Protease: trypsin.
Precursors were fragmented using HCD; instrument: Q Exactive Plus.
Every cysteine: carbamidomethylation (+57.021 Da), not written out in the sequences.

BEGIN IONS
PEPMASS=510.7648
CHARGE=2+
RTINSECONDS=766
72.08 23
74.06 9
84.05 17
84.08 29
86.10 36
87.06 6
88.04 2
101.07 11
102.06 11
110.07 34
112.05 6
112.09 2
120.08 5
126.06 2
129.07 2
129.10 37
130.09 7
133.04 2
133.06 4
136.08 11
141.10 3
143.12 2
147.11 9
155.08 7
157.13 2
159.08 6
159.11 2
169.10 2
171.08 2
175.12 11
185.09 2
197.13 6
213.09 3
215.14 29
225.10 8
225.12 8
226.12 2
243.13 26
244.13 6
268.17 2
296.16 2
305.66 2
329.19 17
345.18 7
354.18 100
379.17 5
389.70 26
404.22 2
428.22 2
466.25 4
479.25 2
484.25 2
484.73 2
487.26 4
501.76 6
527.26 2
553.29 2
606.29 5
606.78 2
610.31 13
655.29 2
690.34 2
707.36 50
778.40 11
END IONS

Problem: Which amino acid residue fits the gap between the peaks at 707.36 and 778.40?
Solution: Observed 71.04, residue mass 71.04, matched to alanine (A).

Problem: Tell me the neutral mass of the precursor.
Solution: (m/z − 1.00728) × 2 = 1019.515 Da.

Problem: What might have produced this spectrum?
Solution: ELAPGSHPGR - firm

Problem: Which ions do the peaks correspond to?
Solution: 84.05 is imm(E-H2O); 86.10 is imm(L/I); 102.06 is a1; 110.07 is imm(H); 112.09 is imm(R-NH3); 141.10 is internal AP-CO; 155.08 is internal PG; 169.10 is internal AP; 175.12 is y1; 215.14 is a2; 225.10 is internal SH; 225.12 is b2-H2O; 226.12 is internal APG; 243.13 is b2; 296.16 is b3-H2O; 305.66 is y6++; 329.19 is y3; 345.18 is y7-H2O++; 354.18 is y7++; 379.17 is internal PGSH; 389.70 is y8++; 466.25 is y4; 501.76 is parent-H2O++; 553.29 is y5; 610.31 is y6; 690.34 is y7-NH3; 707.36 is y7; 778.40 is y8